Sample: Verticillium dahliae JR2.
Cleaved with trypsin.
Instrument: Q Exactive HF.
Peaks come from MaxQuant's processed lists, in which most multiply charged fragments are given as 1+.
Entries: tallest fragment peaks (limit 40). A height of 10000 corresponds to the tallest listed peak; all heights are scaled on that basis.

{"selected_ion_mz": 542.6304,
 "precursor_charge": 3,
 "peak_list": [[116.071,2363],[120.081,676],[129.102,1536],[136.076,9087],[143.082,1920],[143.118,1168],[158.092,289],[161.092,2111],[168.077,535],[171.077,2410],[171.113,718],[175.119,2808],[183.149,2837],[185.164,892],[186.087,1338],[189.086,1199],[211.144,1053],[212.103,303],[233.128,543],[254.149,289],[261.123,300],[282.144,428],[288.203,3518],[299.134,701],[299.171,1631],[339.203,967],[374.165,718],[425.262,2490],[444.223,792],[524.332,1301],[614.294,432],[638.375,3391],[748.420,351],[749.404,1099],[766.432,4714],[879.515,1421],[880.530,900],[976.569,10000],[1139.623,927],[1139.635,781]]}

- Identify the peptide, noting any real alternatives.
  STQGIYPLQNVHIR
Conf.: high, 99%

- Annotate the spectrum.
  Imm-Y 136.076; int. GI-28 143.118; y1-17 158.092; a2 161.092; b2-18 171.077; int. GI 171.113; y1 175.119; int. PL-28 183.149; int. QG 186.087; b2 189.086; int. PL 211.144; int. YP-28 233.128; int. YP 261.123; y2 288.203; b3-18 299.134; int. QGI 299.171; int. PLQ 339.203; b4 374.165; y3 425.262; y4 524.332; y5 638.375; y6-17 749.404; y6 766.432; y7 879.515; y8 976.569; y9 1139.635

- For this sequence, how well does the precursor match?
  The expected m/z is 542.6301, making the error +0.5 ppm.